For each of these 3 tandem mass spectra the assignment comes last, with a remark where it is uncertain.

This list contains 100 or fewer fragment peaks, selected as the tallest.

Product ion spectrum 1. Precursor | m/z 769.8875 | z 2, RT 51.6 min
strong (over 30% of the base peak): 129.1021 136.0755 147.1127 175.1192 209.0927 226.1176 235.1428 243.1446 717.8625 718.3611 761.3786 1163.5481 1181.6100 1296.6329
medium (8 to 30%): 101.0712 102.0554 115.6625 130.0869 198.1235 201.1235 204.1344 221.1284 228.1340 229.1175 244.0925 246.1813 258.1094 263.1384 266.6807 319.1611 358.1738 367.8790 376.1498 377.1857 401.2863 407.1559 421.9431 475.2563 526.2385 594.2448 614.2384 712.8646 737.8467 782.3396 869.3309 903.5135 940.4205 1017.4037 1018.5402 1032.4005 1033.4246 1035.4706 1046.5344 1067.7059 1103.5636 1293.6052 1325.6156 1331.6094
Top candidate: NKDYDSINTLEVK
Assignment confidence: 0.99
Other possibilities: none close
Modified residues: none
Calculated mass: 1537.7624 Da
Explained intensity: 47%
Organism: Marchantia polymorpha
Fragment annotation: y1-H2O = 129.1021, y11 = 1296.6329, imm. Y = 136.0755, y10 = 1181.6100, y1 = 147.1127, b2-NH3 = 226.1176, b2 = 243.1446, parent-NH3++ = 761.3786, y9 = 1018.5402, y2 = 246.1813, b3 = 358.1738, y8 = 903.5135, y12++ = 712.8646, b9++ = 526.2385, y1-NH3 = 130.0869, imm. E = 102.0554, b11 = 1293.6052

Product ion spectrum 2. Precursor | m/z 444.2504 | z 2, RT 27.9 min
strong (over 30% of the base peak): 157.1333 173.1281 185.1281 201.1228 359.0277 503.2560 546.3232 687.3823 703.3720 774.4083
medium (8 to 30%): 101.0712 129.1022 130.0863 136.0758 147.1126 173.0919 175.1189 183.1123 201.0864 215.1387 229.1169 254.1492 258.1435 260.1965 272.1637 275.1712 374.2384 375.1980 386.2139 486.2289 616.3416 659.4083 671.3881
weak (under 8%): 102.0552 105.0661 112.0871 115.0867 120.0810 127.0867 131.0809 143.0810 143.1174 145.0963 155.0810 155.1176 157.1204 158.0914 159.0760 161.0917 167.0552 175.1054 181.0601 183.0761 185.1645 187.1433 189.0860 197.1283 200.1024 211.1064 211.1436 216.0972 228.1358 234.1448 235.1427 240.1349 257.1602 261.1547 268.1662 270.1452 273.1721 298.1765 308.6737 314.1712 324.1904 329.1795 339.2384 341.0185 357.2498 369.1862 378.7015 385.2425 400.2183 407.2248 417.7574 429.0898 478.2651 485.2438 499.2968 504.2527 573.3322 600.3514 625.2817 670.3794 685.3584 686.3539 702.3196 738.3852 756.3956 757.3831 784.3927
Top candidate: LASLQAER
Assignment confidence: 0.65
Other possibilities: LASLQEAR (prob. 0.35)
Different peptides fit this precursor.
Fragment annotation (first sequence): y6 = 703.3720, y7 = 774.4083, a2 = 157.1333, b2 = 185.1281, internal SL = 201.1228, y4 = 503.2560, internal SL-CO = 173.1281, internal SL-H2O = 183.1123, y1 = 175.1189, y3 = 375.1980, internal AE-CO = 173.0919, y5 = 616.3416, b3-H2O = 254.1492, internal AE = 201.0864, imm. Q = 101.0712, y4-NH3 = 486.2289, y7-H2O = 756.3956, imm. E = 102.0552, internal ASLQ = 400.2183, internal AS = 159.0760, y5++ = 308.6737, y4-H2O = 485.2438, y7-H2O++ = 378.7015, internal QA = 200.1024, y7-NH3 = 757.3831, internal AE-H2O = 183.0761, internal SLQ = 329.1795, imm. R-NH3 = 112.0871, b4 = 385.2425, y1-NH3 = 158.0914, internal AS-CO = 131.0809, y6-H2O = 685.3584, a4 = 357.2498

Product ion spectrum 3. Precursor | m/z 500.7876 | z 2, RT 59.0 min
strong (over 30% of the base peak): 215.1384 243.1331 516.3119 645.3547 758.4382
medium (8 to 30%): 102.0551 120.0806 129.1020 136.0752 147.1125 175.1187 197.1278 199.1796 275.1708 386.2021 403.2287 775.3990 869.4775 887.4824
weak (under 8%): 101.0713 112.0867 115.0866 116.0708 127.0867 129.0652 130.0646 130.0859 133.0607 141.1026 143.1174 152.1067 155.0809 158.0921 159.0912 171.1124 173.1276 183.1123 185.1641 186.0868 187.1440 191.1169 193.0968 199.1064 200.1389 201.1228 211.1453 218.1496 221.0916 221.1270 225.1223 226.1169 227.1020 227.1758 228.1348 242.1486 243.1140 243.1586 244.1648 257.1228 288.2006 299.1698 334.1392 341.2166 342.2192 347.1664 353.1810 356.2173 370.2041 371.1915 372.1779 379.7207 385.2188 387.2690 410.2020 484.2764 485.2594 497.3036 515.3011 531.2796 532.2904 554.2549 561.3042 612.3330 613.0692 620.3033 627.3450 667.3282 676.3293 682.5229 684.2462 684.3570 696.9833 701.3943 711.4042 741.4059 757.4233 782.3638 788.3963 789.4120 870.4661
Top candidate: LELELQGAK
Assignment confidence: 0.99
Other possibilities: none close
Modified residues: none
Calculated mass: 999.5601 Da
Explained intensity: 69%
Organism: Marchantia polymorpha
Fragment annotation: y7 = 758.4382, a2 = 215.1384, b2 = 243.1331, y6 = 645.3547, y5 = 516.3119, y8 = 887.4824, y3 = 275.1708, y4 = 403.2287, imm. E = 102.0551, y1 = 147.1125, y1-H2O = 129.1020, y8-H2O = 869.4775, y4-NH3 = 386.2021, imm. Q = 101.0713, b3 = 356.2173, internal QG = 186.0868, y1-NH3 = 130.0859, y6-H2O = 627.3450, internal LQ = 242.1486, b2-H2O = 225.1223, y4-H2O = 385.2188, y2 = 218.1496, b4 = 485.2594, internal ELE = 372.1779, y7-NH3 = 741.4059, internal LQG = 299.1698, internal QGA = 257.1228, internal ELQ-H2O = 353.1810, y2-NH3 = 201.1228, internal ELQ = 371.1915, y7++ = 379.7207, internal QG-CO = 158.0921, y2-H2O = 200.1389, internal GA = 129.0652, internal LELQ = 484.2764

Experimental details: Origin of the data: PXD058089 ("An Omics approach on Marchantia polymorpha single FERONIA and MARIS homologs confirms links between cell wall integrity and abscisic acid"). The sample is from Marchantia polymorpha. The peptides come from proteins digested with trypsin. Instrument: Q Exactive Plus, HCD.